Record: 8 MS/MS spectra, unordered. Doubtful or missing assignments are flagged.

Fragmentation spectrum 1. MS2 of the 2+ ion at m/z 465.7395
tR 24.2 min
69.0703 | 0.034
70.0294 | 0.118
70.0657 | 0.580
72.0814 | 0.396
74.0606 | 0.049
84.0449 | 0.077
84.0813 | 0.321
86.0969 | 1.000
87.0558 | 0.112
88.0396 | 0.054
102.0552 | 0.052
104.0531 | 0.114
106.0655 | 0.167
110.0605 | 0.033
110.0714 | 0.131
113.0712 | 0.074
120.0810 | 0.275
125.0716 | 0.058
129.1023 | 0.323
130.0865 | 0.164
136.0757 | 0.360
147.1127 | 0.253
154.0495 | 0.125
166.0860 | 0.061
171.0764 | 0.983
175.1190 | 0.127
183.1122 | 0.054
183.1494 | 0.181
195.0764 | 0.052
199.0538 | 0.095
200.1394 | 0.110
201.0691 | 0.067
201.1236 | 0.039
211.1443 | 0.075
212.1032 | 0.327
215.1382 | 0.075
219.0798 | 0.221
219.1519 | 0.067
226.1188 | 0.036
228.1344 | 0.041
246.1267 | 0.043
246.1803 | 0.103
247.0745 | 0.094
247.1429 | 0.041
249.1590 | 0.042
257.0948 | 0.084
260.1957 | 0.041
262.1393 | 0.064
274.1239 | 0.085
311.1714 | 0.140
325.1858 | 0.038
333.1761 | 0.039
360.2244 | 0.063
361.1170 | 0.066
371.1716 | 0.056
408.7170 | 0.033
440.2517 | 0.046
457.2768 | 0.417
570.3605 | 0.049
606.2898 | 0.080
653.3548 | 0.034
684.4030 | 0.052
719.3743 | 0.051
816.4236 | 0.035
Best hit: N[Deamidated]MNLPNVK
Probability correct: 98%
Matched intensity: 50%
Interpreted peaks:
immonium L/I	86.0969
immonium P	70.0657
y4	457.2768
immonium V	72.0814
y1-H2O	129.1023
immonium K-NH3	84.0813
y1	147.1127
a2	219.0798
y1-NH3	130.0865
internal PNV	311.1714
immonium M	104.0531
immonium N	87.0558
y2	246.1803
b2	247.0745
b3	361.1170
y3	360.2244
a1	88.0396
y6	684.4030
y5	570.3605
y4-NH3	440.2517
internal NLP	325.1858

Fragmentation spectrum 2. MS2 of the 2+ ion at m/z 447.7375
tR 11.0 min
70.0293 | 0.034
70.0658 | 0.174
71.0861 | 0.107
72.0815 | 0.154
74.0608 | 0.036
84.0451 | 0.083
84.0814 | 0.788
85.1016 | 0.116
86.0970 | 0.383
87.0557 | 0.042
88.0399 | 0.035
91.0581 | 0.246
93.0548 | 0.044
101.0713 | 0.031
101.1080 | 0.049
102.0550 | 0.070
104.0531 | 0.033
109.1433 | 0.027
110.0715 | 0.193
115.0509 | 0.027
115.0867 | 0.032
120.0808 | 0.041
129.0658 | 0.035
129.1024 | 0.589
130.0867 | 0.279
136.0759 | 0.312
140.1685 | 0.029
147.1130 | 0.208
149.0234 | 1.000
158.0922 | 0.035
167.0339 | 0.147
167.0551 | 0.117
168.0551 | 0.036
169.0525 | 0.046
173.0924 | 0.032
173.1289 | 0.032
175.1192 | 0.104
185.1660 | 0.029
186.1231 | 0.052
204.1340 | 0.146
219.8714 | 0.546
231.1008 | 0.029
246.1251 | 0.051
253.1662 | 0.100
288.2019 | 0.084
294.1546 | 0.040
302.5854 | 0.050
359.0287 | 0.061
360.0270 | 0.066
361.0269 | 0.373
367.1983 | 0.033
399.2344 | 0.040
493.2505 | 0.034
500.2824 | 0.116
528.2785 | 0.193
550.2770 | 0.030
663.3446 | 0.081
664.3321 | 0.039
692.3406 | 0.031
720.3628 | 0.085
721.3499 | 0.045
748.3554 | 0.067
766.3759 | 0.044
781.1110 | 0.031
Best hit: IREEYGK
Probability correct: 60%
Interpreted peaks:
immonium K-NH3	84.0814
y1-H2O	129.1024
immonium L/I	86.0970
immonium Y	136.0759
y1-NH3	130.0867
y1	147.1130
b4	528.2785
y2	204.1340
a4	500.2824
b2-NH3	253.1662
a6	720.3628
immonium E-H2O	84.0451
immonium E	102.0550
b6	748.3554
y2-H2O	186.1231
immonium K	101.1080
b3	399.2344
y3	367.1983

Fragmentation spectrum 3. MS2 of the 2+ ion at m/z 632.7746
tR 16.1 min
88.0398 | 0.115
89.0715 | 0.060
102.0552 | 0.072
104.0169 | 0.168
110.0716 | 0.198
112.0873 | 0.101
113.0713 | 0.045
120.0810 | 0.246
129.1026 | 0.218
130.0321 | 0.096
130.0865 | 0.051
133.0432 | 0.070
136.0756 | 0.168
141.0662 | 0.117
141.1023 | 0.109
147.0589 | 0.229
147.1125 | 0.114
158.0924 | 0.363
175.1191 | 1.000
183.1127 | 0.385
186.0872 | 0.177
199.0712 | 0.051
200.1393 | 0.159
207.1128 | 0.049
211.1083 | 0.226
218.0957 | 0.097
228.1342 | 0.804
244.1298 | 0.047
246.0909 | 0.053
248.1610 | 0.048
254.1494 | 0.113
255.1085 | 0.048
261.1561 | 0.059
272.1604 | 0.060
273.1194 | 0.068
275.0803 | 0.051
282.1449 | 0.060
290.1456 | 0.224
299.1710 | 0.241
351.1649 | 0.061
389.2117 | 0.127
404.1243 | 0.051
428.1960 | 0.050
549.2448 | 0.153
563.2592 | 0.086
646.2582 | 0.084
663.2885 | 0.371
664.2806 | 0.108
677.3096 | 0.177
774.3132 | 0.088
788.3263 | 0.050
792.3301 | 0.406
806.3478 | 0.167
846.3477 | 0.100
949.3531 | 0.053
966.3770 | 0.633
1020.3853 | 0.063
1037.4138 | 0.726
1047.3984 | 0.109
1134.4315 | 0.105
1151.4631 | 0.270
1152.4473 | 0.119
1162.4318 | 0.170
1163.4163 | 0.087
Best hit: INAC[Propionamide]ENC[Carbamidomethyl]VDR
Probability correct: 90%
Matched intensity: 64%
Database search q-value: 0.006
Interpreted peaks:
y1	175.1191
b2	228.1342
y8	1037.4138
y7	966.3770
y6	792.3301
y5	663.2885
y1-NH3	158.0924
y9	1151.4631
b3	299.1710
b2-NH3	211.1083
y2	290.1456
internal NA	186.0872
a2	200.1393
y4	549.2448
y3	389.2117
immonium D	88.0398
y9-NH3	1134.4315
immonium R-NH3	112.0873
internal AC[Propionamide]-CO	218.0957
y6-H2O	774.3132
y5-NH3	646.2582
immonium E	102.0552
immonium C(cam)	133.0432
y2-NH3	273.1194
y8-NH3	1020.3853
b3-NH3	282.1449
internal AC[Propionamide]	246.0909
y7-NH3	949.3531
internal ENC[Carbamidomethyl]	404.1243
internal NC[Carbamidomethyl]	275.0803

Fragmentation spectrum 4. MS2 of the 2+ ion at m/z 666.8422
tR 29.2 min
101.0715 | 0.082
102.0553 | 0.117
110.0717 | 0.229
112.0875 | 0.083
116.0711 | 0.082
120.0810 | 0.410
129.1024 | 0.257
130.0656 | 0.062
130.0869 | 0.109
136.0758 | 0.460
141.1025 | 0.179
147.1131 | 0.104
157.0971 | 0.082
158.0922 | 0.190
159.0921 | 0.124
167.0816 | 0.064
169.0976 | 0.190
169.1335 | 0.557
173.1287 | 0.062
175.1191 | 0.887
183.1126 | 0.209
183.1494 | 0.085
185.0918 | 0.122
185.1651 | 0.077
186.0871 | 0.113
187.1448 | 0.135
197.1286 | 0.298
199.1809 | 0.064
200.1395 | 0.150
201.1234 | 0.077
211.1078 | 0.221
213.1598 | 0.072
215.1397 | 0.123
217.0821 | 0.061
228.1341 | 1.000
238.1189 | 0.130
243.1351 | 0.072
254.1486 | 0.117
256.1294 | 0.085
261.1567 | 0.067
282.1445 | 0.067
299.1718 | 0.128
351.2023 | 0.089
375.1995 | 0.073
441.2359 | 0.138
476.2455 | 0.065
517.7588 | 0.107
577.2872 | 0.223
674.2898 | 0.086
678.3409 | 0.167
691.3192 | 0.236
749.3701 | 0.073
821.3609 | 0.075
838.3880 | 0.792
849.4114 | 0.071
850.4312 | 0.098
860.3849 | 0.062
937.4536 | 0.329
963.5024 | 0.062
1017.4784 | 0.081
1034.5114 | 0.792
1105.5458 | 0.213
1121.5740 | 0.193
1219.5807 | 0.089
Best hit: INAPVFNC[Propionamide]LDR
Probability correct: 70%
Interpreted peaks:
b2	228.1341
y1	175.1191
y6	838.3880
y8	1034.5114
internal PV-CO	169.1335
immonium F	120.0810
y7	937.4536
internal PV	197.1286
y5	691.3192
b2-NH3	211.1078
y9	1105.5458
y1-NH3	158.0922
internal AP	169.0976
internal AP-CO	141.1025
a2	200.1395
b3	299.1718
internal NA	186.0871
y8²⁺	517.7588
y10	1219.5807
y5-NH3	674.2898
immonium R-NH3	112.0875
y8-NH3	1017.4784
y6-NH3	821.3609
b3-NH3	282.1445

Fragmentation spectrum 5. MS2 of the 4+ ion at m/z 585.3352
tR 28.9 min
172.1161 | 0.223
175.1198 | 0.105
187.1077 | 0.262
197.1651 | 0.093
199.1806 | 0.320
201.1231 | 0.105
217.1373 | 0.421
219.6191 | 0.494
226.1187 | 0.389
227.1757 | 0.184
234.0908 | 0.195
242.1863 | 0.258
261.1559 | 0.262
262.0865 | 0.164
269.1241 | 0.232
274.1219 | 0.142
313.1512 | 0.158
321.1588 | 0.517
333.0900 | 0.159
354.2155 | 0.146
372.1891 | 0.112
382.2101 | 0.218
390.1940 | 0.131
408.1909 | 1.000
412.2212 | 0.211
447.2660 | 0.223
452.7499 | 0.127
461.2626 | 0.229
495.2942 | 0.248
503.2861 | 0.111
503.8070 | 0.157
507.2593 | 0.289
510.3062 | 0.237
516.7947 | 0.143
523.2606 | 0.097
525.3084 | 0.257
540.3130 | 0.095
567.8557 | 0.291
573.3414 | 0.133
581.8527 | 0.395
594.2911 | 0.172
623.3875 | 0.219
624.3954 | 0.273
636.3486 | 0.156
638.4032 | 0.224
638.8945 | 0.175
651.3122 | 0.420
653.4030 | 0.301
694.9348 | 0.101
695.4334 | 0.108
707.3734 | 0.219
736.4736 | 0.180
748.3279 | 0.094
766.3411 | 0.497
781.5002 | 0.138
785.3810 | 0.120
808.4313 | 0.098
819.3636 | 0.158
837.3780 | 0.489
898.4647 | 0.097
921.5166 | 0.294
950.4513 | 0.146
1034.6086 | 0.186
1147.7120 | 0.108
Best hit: KLPQSVKPGNIILIADGSVSC[Propionamide]K
Probability correct: 75%
Interpreted peaks:
y3	408.1909
y2	321.1588
y7	766.3411
y8	837.3780
y6	651.3122
b11²⁺	581.8527
internal PQ	226.1187
internal II-CO	199.1806
b6	653.4030
y4	507.2593
internal SV	187.1077
b2	242.1863
b10²⁺	525.3084
internal PGNII	495.2942
internal PGN	269.1241
internal PGNI	382.2101
internal PQSV	412.2212
internal SC[Propionamide]-CO	234.0908
internal II	227.1757
y5	594.2911
internal SC[Propionamide]	262.0865
internal PQS	313.1512
y8-H2O	819.3636
y12-H2O²⁺	636.3486
b10-NH3²⁺	516.7947
b7	781.5002
b11-NH3²⁺	573.3414
b13²⁺ isotope	695.4334
b13²⁺	694.9348
internal PQSVK	540.3130
y7-H2O	748.3279

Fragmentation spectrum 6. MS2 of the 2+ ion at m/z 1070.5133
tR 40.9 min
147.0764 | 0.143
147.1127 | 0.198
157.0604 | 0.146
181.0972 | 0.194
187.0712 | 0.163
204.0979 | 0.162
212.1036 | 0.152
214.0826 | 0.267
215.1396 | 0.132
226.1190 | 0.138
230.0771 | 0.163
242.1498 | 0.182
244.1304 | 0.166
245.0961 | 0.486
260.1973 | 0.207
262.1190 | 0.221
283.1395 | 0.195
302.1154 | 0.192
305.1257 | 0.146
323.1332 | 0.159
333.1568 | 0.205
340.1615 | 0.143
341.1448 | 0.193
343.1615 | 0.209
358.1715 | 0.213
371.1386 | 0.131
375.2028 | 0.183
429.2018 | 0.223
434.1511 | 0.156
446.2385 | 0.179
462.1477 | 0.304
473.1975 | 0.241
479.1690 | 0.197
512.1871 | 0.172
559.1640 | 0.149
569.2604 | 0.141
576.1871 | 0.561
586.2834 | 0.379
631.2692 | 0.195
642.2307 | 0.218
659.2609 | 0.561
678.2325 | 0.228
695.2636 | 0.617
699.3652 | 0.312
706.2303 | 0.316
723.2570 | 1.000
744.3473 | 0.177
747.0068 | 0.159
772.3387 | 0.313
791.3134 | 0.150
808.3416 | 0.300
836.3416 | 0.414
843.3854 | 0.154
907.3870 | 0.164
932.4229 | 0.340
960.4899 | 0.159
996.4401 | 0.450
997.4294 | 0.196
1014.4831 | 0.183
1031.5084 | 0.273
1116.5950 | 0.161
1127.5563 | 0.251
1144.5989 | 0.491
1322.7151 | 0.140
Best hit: DKNDILNFAIPM[Oxidation]GC[Carbamidomethyl]NFIAA
Probability correct: 85%
Matched intensity: 45%
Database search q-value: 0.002
Specificity: one end was not made by the enzyme
Interpreted peaks:
internal PM[Oxidation]GC[Carbamidomethyl]NF	723.2570
internal PM[Oxidation]GC[Carbamidomethyl]N	576.1871
b10	1144.5989
y9	996.4401
b5	586.2834
y9-CH4SO	932.4229
b6	699.3652
internal PM[Oxidation]GC[Carbamidomethyl]	462.1477
b9	1031.5084
b10-NH3	1127.5563
b4	473.1975
b3	358.1715
internal NDI	343.1615
internal NFA	333.1568
internal GC[Carbamidomethyl]NF	479.1690
b3-NH3	341.1448
internal PM[Oxidation]G	302.1154
b9-NH3	1014.4831
internal LNF	375.2028
internal LNFA	446.2385
b2	244.1304
b8	960.4899
b3-H2O	340.1615
b5-NH3	569.2604
b2-H2O	226.1190

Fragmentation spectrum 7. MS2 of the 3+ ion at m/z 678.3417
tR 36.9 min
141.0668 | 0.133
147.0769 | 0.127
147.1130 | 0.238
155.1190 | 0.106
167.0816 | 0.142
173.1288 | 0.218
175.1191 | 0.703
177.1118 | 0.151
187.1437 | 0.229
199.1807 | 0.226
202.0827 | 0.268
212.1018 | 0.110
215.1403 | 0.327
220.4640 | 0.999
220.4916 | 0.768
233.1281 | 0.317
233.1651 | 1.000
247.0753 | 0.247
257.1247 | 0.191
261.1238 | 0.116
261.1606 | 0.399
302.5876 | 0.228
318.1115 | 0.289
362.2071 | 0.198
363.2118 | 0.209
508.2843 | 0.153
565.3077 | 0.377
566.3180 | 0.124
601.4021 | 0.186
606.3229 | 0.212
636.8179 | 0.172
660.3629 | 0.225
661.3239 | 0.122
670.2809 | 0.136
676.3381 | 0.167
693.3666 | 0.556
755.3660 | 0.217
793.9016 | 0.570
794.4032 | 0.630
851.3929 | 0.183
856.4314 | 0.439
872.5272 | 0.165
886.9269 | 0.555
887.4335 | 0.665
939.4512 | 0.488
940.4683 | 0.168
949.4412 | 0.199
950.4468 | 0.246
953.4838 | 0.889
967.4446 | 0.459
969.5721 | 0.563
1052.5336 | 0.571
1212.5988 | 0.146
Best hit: FLADSNIPSIPYQGFSVR + a sodium ion in place of a proton (+21.982 Da) (site open)
Probability correct: 90%
Interpreted peaks:
a2	233.1651
y8	953.4838
y1	175.1191
y16²⁺ isotope	887.4335
y6	693.3666
y16²⁺	886.9269
a9	939.4512
b9	967.4446
y7	856.4314
b2	261.1606
y5	565.3077
b9-H2O	949.4412
y6-NH3	676.3381
y4	508.2843
b6	670.2809

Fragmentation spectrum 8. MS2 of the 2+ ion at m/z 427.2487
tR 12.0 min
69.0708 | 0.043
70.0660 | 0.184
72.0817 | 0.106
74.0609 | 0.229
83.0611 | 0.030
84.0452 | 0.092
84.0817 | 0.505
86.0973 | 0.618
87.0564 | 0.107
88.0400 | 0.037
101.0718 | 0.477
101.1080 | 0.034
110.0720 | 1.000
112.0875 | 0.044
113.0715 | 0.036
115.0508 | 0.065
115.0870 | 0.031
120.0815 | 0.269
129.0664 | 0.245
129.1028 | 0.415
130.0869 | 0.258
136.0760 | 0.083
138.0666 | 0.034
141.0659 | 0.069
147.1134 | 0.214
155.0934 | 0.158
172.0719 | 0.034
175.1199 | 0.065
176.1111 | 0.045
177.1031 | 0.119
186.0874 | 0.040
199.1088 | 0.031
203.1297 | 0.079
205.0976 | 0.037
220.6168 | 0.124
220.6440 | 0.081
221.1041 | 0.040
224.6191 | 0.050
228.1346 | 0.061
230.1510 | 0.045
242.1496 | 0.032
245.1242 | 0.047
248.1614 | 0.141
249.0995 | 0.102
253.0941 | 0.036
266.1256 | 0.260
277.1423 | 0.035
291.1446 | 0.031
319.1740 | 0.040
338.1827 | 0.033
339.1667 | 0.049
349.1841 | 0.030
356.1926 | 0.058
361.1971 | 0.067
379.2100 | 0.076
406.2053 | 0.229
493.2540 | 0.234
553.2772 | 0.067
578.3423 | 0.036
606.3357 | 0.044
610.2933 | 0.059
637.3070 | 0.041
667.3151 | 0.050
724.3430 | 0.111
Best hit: HQINITK
Probability correct: 90%
Other possibilities: QIHGGLTK (5%)
Matched intensity: 62%
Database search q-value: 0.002
Interpreted peaks, taking the likeliest candidate:
immonium H	110.0720
immonium L/I	86.0973
immonium K-NH3	84.0817
immonium Q	101.0718
y1-H2O	129.1028
b2	266.1256
y1-NH3	130.0869
b4	493.2540
immonium T	74.0609
y1	147.1134
y2	248.1614
immonium N	87.0564
b2-NH3	249.0995
immonium Q-NH3	84.0452
b3	379.2100
b3-H2O	361.1971
internal QIN	356.1926
y2-H2O	230.1510
b5	606.3357
a5	578.3423
immonium K	101.1080

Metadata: The sample is from Plasmodium falciparum 3D7. Recorded for this sample: genotype: episomal PfRbx1-myc expression; treatment: Myc-Trap immunoprecipitation; extract: anti-Myc immunoprecipitate eluate. The digesting enzyme was trypsin. Instrument used: Q Exactive HF. Fragmentation used: HCD.